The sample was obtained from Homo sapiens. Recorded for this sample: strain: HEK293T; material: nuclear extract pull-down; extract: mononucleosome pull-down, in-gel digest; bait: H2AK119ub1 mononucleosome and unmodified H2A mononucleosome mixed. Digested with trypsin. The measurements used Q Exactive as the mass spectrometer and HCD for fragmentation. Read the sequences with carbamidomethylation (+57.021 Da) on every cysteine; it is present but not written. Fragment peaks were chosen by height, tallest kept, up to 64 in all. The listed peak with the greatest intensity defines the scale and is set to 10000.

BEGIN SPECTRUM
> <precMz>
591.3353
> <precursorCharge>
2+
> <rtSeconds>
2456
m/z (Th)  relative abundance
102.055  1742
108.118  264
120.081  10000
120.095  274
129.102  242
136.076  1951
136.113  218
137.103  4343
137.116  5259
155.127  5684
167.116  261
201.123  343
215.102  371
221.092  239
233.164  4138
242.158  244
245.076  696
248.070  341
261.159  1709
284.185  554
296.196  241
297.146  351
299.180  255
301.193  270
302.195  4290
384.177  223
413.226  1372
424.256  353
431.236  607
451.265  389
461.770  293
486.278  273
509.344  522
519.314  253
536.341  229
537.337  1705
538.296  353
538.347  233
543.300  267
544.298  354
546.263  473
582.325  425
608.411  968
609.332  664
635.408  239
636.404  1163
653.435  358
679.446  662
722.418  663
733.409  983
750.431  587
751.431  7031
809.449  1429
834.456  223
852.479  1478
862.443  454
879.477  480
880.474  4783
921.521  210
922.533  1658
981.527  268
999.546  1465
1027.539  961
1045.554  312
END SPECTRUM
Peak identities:
102.055: imm(E)
120.081: imm(F)
137.116: y_1-H2O
155.127: y_1
201.123: int(SL)
215.102: int(VD)
245.076: int(DE)
284.185: y_2-H2O
302.195: y_2
413.226: y_3-H2O
424.256: b_4
431.236: y_3
509.344: a_5
537.337: b_5
546.263: y_4
582.325: precursor-H2O²⁺
608.411: a_6
636.404: b_6
751.431: b_7
852.479: a_8
880.474: b_8
999.546: a_9
1027.539: b_9
Best match: R(+10.01)LGSLVDEFK(+8.01) (very high)
PTMs: a heavy SILAC label on R1 and a heavy SILAC label on K10 | Calculated mass: 1180.6571 Da | Matched intensity: 66% | Cleavages seen: 6 of 9 | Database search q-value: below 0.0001 | Source protein: X-ray repair cross-complementing protein 6 (XRCC6, P12956) | Position in protein: 517-526